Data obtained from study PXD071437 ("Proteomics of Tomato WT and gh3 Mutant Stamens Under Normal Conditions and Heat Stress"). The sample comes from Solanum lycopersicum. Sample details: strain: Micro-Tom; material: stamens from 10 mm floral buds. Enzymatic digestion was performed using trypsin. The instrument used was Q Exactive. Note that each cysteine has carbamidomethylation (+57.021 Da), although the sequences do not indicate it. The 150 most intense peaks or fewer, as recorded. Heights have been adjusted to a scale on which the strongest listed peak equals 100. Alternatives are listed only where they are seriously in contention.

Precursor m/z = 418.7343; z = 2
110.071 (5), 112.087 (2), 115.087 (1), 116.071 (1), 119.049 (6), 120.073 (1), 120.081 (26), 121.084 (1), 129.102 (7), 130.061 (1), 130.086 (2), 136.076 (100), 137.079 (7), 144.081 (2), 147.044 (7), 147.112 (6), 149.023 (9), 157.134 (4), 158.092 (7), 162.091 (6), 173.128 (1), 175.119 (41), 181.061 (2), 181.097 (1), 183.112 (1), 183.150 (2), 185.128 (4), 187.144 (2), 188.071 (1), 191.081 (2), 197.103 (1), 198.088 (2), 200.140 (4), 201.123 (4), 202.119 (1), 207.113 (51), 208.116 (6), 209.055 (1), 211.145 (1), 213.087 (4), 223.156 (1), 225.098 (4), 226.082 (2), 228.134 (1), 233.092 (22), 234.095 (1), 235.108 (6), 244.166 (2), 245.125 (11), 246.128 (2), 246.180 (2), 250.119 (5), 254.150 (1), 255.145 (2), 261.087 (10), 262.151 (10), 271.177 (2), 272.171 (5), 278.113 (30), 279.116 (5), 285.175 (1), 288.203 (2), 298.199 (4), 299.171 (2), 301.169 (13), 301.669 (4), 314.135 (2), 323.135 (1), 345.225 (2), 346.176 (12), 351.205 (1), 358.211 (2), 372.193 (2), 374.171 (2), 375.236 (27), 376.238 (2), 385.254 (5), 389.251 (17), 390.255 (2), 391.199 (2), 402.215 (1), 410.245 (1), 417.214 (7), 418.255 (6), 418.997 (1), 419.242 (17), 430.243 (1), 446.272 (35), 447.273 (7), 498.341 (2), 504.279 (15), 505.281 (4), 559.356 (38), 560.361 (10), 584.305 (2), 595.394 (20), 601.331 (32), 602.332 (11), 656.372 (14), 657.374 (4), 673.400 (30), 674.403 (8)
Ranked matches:
1) YNLAISR - very strong
Modified residues: none
Formula: C37H61N11O11
Monoisotopic mass: 835.4552 Da
Matched intensity: 52%
Cleavages seen: 6 of 6
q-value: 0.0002
Neutral mass: 835.454 Da
Residues whose order the peaks leave open: none
Peak assignments: R-NH3 immonium at 112.087, Y immonium at 136.076, Y immonium M+1 at 137.079, int(LA-CO) at 157.134, y1-NH3 at 158.092, int(IS-CO) at 173.128, y1 at 175.119, int(IS-H2O) at 183.112, int(LA) at 185.128, int(NL-CO) at 200.140, int(IS) at 201.123, int(NL) at 228.134, y2-NH3 at 245.125, y2-NH3 M+1 at 246.128, a2 at 250.119, b2-NH3 at 261.087, y2 at 262.151, y5-H2O²⁺ at 271.177, b2 at 278.113, b2 M+1 at 279.116, int(NLA) at 299.171, y3-NH3 at 358.211, b3-NH3 at 374.171, y3 at 375.236, y3 M+1 at 376.238, b3 at 391.199, y4 at 446.272, y4 M+1 at 447.273, y5 at 559.356, y5 M+1 at 560.361, y6-NH3 at 656.372, y6-NH3 M+1 at 657.374, y6 at 673.400, y6 M+1 at 674.403